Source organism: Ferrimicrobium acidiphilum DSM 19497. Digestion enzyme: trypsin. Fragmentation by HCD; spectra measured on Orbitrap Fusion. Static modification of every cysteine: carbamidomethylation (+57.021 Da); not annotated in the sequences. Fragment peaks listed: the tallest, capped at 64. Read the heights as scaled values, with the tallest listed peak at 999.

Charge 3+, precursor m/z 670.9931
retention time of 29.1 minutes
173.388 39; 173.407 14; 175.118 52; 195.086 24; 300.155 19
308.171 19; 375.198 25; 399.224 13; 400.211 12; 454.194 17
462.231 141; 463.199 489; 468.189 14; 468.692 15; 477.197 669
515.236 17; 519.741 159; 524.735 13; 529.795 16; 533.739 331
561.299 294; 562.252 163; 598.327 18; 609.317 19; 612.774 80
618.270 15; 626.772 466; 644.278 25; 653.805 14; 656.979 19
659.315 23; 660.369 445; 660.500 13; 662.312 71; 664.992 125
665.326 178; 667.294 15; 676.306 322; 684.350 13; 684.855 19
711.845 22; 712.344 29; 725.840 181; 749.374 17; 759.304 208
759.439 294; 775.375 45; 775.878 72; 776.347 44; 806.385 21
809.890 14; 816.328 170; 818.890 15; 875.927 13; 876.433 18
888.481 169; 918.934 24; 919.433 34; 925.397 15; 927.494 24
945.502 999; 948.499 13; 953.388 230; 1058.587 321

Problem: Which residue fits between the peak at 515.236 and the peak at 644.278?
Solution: Observed 129.042, residue mass 129.043, matched to glutamate (E).

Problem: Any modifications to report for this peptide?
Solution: Modifications to report: none.

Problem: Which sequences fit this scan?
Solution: GWRDEDGHLGEVVVSAER
Certainty: 0.99
Next best: none

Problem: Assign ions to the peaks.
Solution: y1 (175.118); int GH (195.086); int LGE (300.155); int GHL (308.171); y3 (375.198); int LGEV (399.224); b3 (400.211); y4 (462.231); b8-H2O++ (468.189); b8-H2O++ iso1 (468.692); b8++ (477.197); b4 (515.236); b9-H2O++ (524.735); y10++ (529.795); b9++ (533.739); y5 (561.299); b10++ (562.252); y11++ (598.327); b11++ (626.772); b5 (644.278); y6 (660.369); p-H2O+++ (664.992); p-H2O+++ iso1 (665.326); b12-H2O++ (667.294); b12++ (676.306); y13++ (684.350); y13++ iso1 (684.855); b13++ (725.840); b6 (759.304); y7 (759.439); b14++ (775.375); b14++ iso1 (775.878); y15++ (806.385); b15-H2O++ (809.890); b7 (816.328); b15++ (818.890); y16-NH3++ (875.927); y16-NH3++ iso1 (876.433); y8 (888.481); b17++ (918.934); b17++ iso1 (919.433); a8 (925.397); y9-H2O (927.494); y9 (945.502); b8 (953.388); y10 (1058.587)

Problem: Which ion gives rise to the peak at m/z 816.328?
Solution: The peak at m/z 816.328 belongs to b7, i.e. the first 7 residues (GWRDEDG), charge 1+.

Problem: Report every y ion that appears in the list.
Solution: y1, y3, y4, y5, y6, y7, y8, y9, y10, y11, y13 and y15.

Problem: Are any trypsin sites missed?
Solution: Missed sites: 1, after R3.